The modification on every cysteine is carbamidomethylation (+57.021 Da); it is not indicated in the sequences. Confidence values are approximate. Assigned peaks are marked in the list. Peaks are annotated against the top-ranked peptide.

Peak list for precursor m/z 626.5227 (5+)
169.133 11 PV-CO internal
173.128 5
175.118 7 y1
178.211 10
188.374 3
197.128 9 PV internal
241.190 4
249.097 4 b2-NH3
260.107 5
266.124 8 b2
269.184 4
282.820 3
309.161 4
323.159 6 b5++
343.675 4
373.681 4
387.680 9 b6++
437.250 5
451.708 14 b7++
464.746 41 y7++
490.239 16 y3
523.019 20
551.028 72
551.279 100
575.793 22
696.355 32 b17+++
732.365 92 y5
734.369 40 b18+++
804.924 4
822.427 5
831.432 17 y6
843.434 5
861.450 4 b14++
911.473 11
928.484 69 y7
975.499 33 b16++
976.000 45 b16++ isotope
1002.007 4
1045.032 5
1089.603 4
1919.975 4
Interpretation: HQLEHEQILPRPGWVEHNPVEIWER
Match confidence: 0.99
Mods: none
Error: +1.0 ppm
Share of listed intensity explained: 60%
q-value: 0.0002
Protein's organism: Mycolicibacterium smegmatis

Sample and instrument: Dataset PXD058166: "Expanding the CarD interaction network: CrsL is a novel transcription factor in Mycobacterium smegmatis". The biological source of the sample is Mycolicibacterium smegmatis. Recorded for this sample: material: cells; genotype: CarD-FLAG; treatment: anhydrotetracycline induction; dose: 1 ng/mL anhydrotetracycline; time: stationary phase (24 h); medium: Middlebrook 7H9 with 0.2% glycerol and 0.05% Tween 80; extract: anti-FLAG immunoprecipitation eluate. enzyme=trypsin. Fragment spectra were generated by HCD and measured on Orbitrap Fusion Lumos.